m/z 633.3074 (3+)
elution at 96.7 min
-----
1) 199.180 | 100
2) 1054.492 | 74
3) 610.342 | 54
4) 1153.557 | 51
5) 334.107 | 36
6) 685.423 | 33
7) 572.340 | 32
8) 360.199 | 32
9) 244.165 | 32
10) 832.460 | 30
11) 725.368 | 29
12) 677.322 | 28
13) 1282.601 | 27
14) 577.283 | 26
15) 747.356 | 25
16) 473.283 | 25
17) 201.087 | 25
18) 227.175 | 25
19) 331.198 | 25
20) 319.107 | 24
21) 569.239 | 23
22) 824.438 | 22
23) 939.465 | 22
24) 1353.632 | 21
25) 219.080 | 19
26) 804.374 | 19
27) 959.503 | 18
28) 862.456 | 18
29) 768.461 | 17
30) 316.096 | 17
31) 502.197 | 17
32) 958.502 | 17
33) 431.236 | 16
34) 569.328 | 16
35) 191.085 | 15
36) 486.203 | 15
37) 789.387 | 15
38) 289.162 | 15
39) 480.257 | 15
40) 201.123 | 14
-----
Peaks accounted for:
internal M[Oxidation]A-CO 191.085
a2 199.180
internal AE 201.087
internal M[Oxidation]A 219.080
b2 227.175
y2 289.162
internal NGM[Oxidation] 319.107
y3 360.199
y4 473.283
y10++ 577.283
y5 610.342
y12++ 677.322
y6 725.368
y7 824.438
y8 939.465
y9 1054.492
y10 1153.557
y11 1282.601
y12 1353.632
Candidate peptides:
#1 LINGM[Oxidation]AEVDDVDHLANR | 0.99
PTMs: oxidation on M5; Formula: C78H128N24O29S; Calculated mass: 1896.9000 Da; Error: +0.2 ppm; From protein: DNA-directed RNA polymerase subunit beta (rpoB, Q8KG15); Protein positions: 423-439; Stretches of unproven order: N3-M5, N16-R17

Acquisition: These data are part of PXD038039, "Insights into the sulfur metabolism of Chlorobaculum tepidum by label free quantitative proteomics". Organism(s): Chlorobaculum tepidum TLS. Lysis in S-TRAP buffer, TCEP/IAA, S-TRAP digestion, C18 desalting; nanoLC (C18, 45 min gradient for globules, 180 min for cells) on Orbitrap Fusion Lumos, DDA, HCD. Conditions of this sample: material: whole cell lysate; time: 20 hours post incubation. Cleaved with trypsin. Fragmentation was carried out by HCD.